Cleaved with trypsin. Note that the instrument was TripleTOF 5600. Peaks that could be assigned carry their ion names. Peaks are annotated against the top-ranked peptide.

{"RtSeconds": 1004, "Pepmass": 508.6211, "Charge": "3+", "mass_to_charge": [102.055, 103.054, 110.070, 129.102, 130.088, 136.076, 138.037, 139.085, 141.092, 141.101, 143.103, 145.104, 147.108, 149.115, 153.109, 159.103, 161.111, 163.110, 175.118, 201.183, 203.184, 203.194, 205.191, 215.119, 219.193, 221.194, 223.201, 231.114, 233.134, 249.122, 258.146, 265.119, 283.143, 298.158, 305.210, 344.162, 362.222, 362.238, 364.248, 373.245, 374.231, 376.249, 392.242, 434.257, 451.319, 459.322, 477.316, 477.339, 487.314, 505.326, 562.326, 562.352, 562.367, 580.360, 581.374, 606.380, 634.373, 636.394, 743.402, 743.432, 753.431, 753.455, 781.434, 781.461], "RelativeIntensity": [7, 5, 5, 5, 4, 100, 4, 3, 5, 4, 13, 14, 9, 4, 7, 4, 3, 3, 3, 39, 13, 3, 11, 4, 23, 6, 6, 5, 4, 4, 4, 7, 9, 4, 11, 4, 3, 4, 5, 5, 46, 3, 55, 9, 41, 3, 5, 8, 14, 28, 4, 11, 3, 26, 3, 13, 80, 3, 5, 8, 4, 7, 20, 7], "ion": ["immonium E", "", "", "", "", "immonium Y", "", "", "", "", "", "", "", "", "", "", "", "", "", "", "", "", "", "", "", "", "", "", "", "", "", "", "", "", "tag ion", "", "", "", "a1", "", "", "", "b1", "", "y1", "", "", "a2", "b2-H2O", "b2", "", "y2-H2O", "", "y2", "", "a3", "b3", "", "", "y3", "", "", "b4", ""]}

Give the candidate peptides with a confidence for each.
(itraq8)-SIEFYEK(itraq8) [firm]

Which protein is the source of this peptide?
Lactoylglutathione lyase (Ahy_B05g074776, A0A444YZT4), residues 438 to 444; number of other genes with the same peptide: 3.